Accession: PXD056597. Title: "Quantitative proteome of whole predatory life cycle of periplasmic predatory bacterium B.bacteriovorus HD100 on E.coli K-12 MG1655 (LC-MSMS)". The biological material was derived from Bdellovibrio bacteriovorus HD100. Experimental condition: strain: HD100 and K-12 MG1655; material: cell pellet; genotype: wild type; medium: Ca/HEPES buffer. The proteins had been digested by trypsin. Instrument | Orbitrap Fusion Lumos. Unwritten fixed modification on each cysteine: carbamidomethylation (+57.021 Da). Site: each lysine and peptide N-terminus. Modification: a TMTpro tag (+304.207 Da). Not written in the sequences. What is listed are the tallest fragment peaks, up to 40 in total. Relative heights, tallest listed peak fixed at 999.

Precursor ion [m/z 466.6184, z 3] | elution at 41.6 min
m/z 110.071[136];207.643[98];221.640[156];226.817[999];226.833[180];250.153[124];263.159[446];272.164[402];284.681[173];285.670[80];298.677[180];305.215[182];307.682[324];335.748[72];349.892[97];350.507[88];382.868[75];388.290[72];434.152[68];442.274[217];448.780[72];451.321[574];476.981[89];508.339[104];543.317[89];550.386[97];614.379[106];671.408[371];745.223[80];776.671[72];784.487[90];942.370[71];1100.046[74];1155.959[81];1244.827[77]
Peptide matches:
- HTAIGYK: 0.99
Calculated mass: 1396.8324 Da
Source protein: Uncharacterized protein (Bd1244, Q6MNK5)
Protein's organism: Bdellovibrio bacteriovorus
Precursor neutral mass: 1396.833 Da
Order not fixed by the main ion series: none
Peak annotations: 110.071 Imm-H; 221.640 b1²⁺; 263.159 b2-H2O²⁺; 272.164 b2²⁺; 298.677 b3-H2O²⁺; 305.215 tag ion; 307.682 b3²⁺; 442.274 b1; 451.321 y1; 543.317 b2; 614.379 y2; 671.408 y3; 784.487 y4